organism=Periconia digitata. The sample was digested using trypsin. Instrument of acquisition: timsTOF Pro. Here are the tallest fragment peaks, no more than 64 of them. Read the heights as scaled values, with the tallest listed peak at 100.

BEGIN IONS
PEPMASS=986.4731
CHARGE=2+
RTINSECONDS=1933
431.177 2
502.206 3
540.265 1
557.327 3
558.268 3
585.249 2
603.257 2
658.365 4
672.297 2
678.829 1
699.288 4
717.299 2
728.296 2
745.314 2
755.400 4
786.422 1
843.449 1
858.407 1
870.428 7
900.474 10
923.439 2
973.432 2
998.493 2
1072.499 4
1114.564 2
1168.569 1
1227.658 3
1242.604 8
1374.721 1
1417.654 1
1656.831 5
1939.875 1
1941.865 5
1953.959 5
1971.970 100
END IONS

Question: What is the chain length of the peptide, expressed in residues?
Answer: It has 21 residues.

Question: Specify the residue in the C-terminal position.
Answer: Lysine, symbol K.

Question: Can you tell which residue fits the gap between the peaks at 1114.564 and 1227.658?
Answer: Observed difference: 113.094. Matching residue: leucine or isoleucine (L/I). Residue mass: 113.084.

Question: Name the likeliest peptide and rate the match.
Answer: NGGSPANFLDVGGGATPEAIK
Estimated probability: 90%
Other candidates: none in contention

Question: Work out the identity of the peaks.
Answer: y5 = 557.327 | y6 = 658.365 | y8 = 786.422 | y9 = 843.449 | y10 = 900.474 | y12 = 1114.564 | y13 = 1227.658 | y14 = 1374.721 | y17 = 1656.831 | b8 = 745.314 | b9 = 858.407 | b10 = 973.432 | b11 = 1072.499 | b8-NH3 = 728.296 | precursor = 1971.970

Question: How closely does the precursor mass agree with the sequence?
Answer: Theoretical m/z 986.4922; mass error -19.3 ppm.